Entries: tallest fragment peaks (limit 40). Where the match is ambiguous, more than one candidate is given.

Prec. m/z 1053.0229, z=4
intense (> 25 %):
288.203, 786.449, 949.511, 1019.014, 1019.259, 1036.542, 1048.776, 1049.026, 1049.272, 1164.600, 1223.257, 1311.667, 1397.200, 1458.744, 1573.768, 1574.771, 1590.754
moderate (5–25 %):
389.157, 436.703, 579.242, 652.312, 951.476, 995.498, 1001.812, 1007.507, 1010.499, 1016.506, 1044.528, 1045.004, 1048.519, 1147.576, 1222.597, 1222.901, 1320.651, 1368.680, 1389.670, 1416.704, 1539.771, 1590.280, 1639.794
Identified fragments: no assignments
Proposed peptide: unassigned
Observed mass: 4208.062 Da

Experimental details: The sample originates from Homo sapiens. Recorded for this sample: strain: HEK293T; material: cells; treatment: paclitaxel (mitotic arrest); time: mitosis; medium: DMEM with 10% fetal bovine serum; extract: anti-FLAG immunoprecipitation, in-gel digest. Peptides were generated by digestion with trypsin. Mass spectrometer Q Exactive HF, fragmentation HCD.